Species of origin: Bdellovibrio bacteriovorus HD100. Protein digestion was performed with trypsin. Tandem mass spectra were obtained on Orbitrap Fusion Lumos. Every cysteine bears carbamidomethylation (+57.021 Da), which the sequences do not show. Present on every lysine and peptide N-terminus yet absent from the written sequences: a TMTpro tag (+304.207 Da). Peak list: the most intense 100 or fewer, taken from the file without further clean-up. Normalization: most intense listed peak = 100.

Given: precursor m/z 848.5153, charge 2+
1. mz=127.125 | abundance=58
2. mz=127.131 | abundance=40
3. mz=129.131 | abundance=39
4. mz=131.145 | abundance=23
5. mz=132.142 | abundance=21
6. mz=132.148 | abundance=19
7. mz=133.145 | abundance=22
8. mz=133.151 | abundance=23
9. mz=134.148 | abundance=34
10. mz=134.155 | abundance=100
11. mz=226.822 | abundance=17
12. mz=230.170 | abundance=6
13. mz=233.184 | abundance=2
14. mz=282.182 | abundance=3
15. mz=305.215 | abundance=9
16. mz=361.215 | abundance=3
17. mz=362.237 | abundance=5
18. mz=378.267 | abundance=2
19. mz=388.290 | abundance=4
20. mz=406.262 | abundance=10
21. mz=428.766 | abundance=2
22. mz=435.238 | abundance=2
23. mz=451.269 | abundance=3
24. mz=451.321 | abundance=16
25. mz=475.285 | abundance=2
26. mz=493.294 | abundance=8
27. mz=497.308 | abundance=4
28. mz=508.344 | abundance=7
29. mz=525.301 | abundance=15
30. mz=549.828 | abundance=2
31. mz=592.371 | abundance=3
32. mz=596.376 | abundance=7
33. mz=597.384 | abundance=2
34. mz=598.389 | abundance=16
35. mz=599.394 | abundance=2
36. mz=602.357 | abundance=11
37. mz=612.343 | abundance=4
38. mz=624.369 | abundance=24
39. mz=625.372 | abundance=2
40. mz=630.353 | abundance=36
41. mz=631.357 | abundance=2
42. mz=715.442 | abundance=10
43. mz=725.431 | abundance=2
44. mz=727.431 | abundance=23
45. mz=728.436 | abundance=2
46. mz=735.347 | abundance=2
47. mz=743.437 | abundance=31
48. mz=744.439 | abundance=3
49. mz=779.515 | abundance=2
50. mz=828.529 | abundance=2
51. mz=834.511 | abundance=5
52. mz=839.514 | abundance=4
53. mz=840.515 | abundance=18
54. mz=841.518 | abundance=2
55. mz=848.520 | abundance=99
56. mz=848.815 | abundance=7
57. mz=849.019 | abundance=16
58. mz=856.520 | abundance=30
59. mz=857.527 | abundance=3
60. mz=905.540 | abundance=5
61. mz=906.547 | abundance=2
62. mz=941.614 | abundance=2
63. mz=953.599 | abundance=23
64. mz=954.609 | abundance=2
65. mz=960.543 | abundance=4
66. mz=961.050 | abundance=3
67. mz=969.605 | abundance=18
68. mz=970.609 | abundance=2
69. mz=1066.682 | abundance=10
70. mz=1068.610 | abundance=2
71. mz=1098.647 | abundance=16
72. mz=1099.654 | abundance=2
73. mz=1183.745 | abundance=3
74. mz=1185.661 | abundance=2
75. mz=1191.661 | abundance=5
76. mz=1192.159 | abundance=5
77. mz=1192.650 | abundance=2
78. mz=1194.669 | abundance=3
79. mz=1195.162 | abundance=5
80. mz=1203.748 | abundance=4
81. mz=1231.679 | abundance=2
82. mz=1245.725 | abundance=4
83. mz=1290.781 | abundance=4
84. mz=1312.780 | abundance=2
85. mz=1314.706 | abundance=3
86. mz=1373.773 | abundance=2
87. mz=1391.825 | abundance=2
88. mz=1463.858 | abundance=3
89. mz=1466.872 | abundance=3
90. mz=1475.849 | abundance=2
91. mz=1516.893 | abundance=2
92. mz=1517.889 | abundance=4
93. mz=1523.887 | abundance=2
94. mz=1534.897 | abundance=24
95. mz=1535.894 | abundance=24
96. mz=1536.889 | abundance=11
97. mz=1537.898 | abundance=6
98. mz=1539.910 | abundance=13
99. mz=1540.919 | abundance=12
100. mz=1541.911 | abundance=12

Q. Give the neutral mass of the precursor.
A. The expression (m/z − 1.00728) × 2 evaluates to 1695.016 Da.

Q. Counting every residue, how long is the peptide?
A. Length: 9 residues.

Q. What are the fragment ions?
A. 127.125 tag reporter, 127.131 tag reporter, 129.131 tag reporter, 131.145 tag reporter, 132.142 tag reporter, 132.148 tag reporter, 133.145 tag reporter, 133.151 tag reporter, 134.148 tag reporter, 134.155 tag reporter, 305.215 tag ion, 378.267 a1, 406.262 b1, 428.766 b5++, 451.269 internal-SHIL, 451.321 y1, 475.285 b2-H2O, 493.294 b2, 549.828 b7++, 598.389 y2, 599.394 y2 M+1, 602.357 a3, 612.343 b3-H2O, 630.353 b3, 631.357 b3 M+1, 715.442 a4, 725.431 b4-H2O, 727.431 y3, 728.436 y3 M+1, 743.437 b4, 744.439 b4 M+1, 828.529 a5, 839.514 precursor-H2O++, 840.515 y4, 841.518 y4 M+1, 848.520 precursor++, 849.019 precursor++ M+1, 856.520 b5, 857.527 b5 M+1, 941.614 a6, 953.599 y5, 954.609 y5 M+1, 969.605 b6, 970.609 b6 M+1, 1066.682 y6, 1098.647 b7, 1099.654 b7 M+1, 1203.748 y7, 1245.725 b8, 1290.781 y8

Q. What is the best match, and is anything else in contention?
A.
* TSHILIEFK	0.99

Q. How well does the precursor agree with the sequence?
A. With a calculated m/z of 848.5181, the error comes to -3.3 ppm.

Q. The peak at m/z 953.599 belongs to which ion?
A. m/z 953.599 = y5; the last 5 residues (LIEFK), charge 1+.

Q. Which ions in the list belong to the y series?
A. y1, y2, y3, y4, y5, y6, y7 and y8.

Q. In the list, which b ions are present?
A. b1, b2, b3, b4, b5, b6, b7 and b8.